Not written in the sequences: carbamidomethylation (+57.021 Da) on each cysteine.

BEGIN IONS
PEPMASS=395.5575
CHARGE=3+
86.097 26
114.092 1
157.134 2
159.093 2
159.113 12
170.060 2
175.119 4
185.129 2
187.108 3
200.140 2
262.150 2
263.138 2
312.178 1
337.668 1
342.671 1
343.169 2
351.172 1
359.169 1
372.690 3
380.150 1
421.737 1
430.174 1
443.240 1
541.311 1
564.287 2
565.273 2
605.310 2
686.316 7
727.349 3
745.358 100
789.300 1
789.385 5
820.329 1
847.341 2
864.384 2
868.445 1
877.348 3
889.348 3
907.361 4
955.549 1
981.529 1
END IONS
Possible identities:
- SVIAIM[Oxidation]K[Carbamyl]AHR | weak
Fragment matches:
m/z 175.119: y1
m/z 312.178: y2
m/z 443.240: y7²⁺
m/z 187.108: b2
m/z 868.445: y7-NH3
m/z 981.529: y8-NH3
m/z 159.113: a2
m/z 86.097: Imm-L/I

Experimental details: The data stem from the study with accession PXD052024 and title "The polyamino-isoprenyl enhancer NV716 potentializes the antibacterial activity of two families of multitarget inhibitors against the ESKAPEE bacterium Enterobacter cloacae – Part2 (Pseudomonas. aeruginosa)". Taxon: Pseudomonas aeruginosa BWHPSA046. Experimental condition: strain: PAO1; material: total cell lysate; extract: streptavidin enrichment of desthiobiotin-clicked proteins. Protease for the digest: trypsin. Spectrometer: Q Exactive Plus. Note that fragments of known charge are reported as if singly charged.